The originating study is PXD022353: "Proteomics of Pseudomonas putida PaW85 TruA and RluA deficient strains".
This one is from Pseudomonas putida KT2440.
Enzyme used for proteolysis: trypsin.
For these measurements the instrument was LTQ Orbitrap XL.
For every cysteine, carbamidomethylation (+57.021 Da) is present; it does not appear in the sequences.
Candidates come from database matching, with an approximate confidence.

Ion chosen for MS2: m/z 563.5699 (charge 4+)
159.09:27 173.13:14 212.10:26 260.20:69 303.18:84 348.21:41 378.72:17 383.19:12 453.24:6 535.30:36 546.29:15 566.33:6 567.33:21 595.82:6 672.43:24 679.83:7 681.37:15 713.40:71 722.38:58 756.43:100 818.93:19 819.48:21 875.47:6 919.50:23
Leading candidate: IPNKNIKPFGGHEFGLIEIK (confidence 90%)
Chemical formula: C106H167N27O27
Monoisotopic mass: 2250.2525 Da
Precursor mass error: -0.9 ppm
Intensity explained: 44%
Bonds covered: 7 of 19
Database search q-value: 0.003
Protein match: Acylneuraminate cytidylyltransferase (PP_1790, Q88LY6)
Residues: 19-38
Neutral mass: 2250.250 Da
Stretches of unproven order: P2-N5, I6-K7, P8-F14, I17-E18, I19-K20
Peak assignments: 260.20: y2; 535.30: y19 4+; 546.29: b15 3+; 567.33: b5; 672.43: y6; 713.40: y19 3+; 722.38: y13 2+; 818.93: b15 2+; 875.47: b16 2+